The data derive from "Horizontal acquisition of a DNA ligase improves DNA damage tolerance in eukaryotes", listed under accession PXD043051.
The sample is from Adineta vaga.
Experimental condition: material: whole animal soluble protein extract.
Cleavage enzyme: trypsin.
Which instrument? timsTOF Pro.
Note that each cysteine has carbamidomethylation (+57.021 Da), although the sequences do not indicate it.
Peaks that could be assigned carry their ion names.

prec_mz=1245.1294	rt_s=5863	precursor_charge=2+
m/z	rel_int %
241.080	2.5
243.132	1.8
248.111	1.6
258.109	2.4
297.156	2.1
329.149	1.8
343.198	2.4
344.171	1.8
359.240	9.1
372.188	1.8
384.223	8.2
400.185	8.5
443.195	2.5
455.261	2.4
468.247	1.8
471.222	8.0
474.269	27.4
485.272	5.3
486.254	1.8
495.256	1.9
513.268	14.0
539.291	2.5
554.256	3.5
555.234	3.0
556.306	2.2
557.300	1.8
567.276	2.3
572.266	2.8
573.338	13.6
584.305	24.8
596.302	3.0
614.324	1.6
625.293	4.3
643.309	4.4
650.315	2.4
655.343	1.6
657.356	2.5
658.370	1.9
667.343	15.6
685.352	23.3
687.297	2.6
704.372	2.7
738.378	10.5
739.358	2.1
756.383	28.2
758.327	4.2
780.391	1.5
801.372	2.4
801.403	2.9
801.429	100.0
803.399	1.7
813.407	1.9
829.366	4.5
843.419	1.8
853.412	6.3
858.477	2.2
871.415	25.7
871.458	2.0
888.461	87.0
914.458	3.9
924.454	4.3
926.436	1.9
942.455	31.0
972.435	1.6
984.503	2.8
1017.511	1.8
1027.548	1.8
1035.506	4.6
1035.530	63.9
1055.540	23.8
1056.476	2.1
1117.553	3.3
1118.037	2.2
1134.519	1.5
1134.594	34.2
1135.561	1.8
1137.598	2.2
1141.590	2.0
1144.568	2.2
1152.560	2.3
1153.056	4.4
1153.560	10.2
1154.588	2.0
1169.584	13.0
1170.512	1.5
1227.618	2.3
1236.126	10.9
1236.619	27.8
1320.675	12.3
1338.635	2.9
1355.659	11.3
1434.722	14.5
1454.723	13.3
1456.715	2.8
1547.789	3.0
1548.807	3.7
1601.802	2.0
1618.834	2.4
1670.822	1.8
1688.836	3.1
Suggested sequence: not identified